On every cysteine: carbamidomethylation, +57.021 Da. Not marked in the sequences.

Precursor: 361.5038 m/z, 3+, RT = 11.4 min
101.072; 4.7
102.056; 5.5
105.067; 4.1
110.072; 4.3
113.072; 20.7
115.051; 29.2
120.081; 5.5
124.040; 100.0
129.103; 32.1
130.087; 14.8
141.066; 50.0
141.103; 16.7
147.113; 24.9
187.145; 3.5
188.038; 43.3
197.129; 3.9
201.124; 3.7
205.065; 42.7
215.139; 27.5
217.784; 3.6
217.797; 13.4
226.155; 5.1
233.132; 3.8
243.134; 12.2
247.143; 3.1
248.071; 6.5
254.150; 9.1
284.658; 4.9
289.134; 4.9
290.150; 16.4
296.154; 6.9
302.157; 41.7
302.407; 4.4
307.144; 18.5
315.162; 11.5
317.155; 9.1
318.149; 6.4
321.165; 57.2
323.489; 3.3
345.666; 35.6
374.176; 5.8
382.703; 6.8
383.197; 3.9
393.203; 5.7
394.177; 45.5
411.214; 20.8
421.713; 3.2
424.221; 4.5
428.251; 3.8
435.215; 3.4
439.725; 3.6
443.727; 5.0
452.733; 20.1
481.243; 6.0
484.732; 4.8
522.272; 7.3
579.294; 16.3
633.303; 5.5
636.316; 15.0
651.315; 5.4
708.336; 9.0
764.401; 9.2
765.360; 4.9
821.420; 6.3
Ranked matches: {"GM(ox)LEK(gg)SCK": "confident, 99%"}
Modified residues: oxidation on M2 and a diglycine remnant of ubiquitin on K5
Formula: C42H75N13O16S2
Calculated monoisotopic mass: 1081.4896 Da
Precursor error: -0.0 ppm
Matched intensity: 30%
Bonds covered: 6 of 7
Protein: Spectrin alpha chain, non-erythrocytic 1 (SPTAN1, Q13813)
Order not shown by the fragments: G1-M2
Peak annotations: 141.07 [b2-CH4SO] | 394.18 [y3] | 205.07 [b2] | 129.10 [y1-H2O] | 147.11 [y1] | 307.14 [y2] | 636.32 [y4] | 130.09 [y1-NH3] | 254.15 [b3-CH4SO] | 318.15 [b3] | 374.18 [y5-H2O++] | 102.06 [imm E] | 765.36 [y5] | 289.13 [y2-H2O] | 439.73 [y6++]

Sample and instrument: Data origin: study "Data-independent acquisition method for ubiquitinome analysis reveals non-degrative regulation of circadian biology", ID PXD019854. organism=Homo sapiens. The study develops a data-independent acquisition workflow for antibody-enriched diGly (ubiquitin remnant) peptides and applies it to TNF signaling and the circadian ubiquitinome in human cell lines. Sample details: strain: U2OS; material: cells; treatment: MG132 (proteasome inhibitor); dose: 10 µM; time: 4 h; medium: DMEM with 10% fetal bovine serum; extract: diGly (K-ε-GG) antibody enrichment; fraction: pool P2. enzyme=trypsin. Which instrument and fragmentation? Q Exactive and HCD.